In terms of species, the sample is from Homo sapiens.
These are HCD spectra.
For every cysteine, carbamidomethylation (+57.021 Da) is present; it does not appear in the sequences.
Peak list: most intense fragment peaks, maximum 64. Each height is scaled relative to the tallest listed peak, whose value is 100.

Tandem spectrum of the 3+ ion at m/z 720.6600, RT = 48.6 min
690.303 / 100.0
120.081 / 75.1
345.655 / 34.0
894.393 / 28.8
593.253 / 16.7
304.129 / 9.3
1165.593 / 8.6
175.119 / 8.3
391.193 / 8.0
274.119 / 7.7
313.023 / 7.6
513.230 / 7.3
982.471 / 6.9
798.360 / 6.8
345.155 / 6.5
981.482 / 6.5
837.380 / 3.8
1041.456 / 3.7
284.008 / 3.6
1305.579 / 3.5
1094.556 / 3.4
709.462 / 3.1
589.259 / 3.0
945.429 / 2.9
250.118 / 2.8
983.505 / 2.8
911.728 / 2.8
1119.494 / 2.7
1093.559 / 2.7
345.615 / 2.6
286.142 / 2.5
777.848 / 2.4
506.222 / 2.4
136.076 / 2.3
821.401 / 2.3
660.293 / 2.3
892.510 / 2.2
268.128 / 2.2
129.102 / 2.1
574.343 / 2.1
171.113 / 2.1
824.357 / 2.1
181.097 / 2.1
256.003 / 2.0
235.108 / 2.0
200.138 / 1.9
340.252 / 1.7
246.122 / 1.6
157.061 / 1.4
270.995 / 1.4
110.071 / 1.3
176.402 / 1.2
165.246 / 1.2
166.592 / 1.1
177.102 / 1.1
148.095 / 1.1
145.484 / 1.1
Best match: SSFPTSPVNSDFGFPSDSER
Confidence: strong, 90%
Modifications: none | Theoretical neutral mass: 2158.9443 Da | Precursor error: +6.4 ppm | Intensity explained: 74% | Backbone bonds with an ion: 8 of 19 | From protein: Circadian-associated transcriptional repressor (CIART, Q8N365) | Position in protein: 17-36 | Precursor neutral mass: 2158.958 Da | Stretches of unproven order: S1-D11, S18-E19
Ion assignments:
690.303 / 100.0 <y6>
120.081 / 75.1 <F immonium>
345.655 / 34.0 <y6++>
894.393 / 28.8 <y8>
593.253 / 16.7 <y5>
304.129 / 9.3 <b3-H2O>
1165.593 / 8.6 <unknown>
175.119 / 8.3 <y1>
391.193 / 8.0 <y3>
274.119 / 7.7 <unknown>
313.023 / 7.6 <unknown>
513.230 / 7.3 <int(PVNSD)>
982.471 / 6.9 <unknown>
798.360 / 6.8 <unknown>
345.155 / 6.5 <unknown>
981.482 / 6.5 <unknown>
837.380 / 3.8 <y7>
1041.456 / 3.7 <y9>
284.008 / 3.6 <unknown>
1305.579 / 3.5 <b13-H2O>
1094.556 / 3.4 <unknown>
709.462 / 3.1 <unknown>
589.259 / 3.0 <b6-H2O>
945.429 / 2.9 <unknown>
250.118 / 2.8 <unknown>
983.505 / 2.8 <unknown>
911.728 / 2.8 <unknown>
1119.494 / 2.7 <b11>
1093.559 / 2.7 <unknown>
345.615 / 2.6 <unknown>
286.142 / 2.5 <int(PTS)>
777.848 / 2.4 <unknown>
506.222 / 2.4 <y4>
136.076 / 2.3 <unknown>
821.401 / 2.3 <unknown>
660.293 / 2.3 <int(PVNSDF)>
892.510 / 2.2 <unknown>
268.128 / 2.2 <int(PTS-H2O)>
129.102 / 2.1 <unknown>
574.343 / 2.1 <unknown>
171.113 / 2.1 <unknown>
824.357 / 2.1 <unknown>
181.097 / 2.1 <unknown>
256.003 / 2.0 <unknown>
235.108 / 2.0 <int(SF)>
200.138 / 1.9 <unknown>
340.252 / 1.7 <unknown>
246.122 / 1.6 <unknown>
157.061 / 1.4 <b2-H2O>
270.995 / 1.4 <unknown>
110.071 / 1.3 <unknown>
176.402 / 1.2 <unknown>
165.246 / 1.2 <unknown>
166.592 / 1.1 <unknown>
177.102 / 1.1 <unknown>
148.095 / 1.1 <unknown>
145.484 / 1.1 <unknown>